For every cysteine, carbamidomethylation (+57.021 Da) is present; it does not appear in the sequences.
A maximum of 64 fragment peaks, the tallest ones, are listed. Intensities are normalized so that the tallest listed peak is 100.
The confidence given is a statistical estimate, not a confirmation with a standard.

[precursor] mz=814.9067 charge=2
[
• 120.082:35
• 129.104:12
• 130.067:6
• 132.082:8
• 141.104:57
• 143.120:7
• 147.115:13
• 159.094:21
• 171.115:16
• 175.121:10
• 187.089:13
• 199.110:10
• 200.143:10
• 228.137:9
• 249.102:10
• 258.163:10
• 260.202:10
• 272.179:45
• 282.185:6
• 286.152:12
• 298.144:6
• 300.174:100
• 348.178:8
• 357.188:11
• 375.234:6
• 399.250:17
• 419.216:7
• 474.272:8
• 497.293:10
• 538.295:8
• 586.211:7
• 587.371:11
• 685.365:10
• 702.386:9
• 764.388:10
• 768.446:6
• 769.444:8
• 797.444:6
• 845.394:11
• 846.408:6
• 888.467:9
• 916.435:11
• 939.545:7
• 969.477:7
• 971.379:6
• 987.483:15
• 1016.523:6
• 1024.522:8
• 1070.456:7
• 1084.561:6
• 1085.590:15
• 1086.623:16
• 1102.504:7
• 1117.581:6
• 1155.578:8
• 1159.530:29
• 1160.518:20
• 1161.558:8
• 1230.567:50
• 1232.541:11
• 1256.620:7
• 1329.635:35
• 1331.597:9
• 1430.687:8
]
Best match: IWVAGDAACFYDIK
Match probability: 99%
Modified residues: only the fixed ones | Matched intensity: 53% | Termini: one end was not made by the enzyme | Residues whose order the peaks leave open: I1-W2
Fragment ions: y1 +K at 147.115 | y2 +I at 260.202 | y3 +D at 375.234 | y4 +Y at 538.295 | y5 +F at 685.365 | y6 +C at 845.394 | y7 +A at 916.435 | y8 +A at 987.483 | y9 +D at 1102.504 | y10 +G at 1159.530 | y11 +A at 1230.567 | y12 +V at 1329.635 | b2 +IW at 300.174 | b3 +V at 399.250 | y1-18 at 129.104 | y8-18 at 969.477 | a2 at 272.179 | VA-28 internal at 143.120 | VA internal at 171.115 | VAG internal at 228.137 | imm. F at 120.082 | imm. W at 159.094

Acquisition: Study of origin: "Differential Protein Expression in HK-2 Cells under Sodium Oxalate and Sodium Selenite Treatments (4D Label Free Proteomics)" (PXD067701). The sample was obtained from Homo sapiens. Sample details: strain: HK-2; material: cells. Peptides were produced with trypsin as the protease. Data were collected with HCD fragmentation on Q Exactive.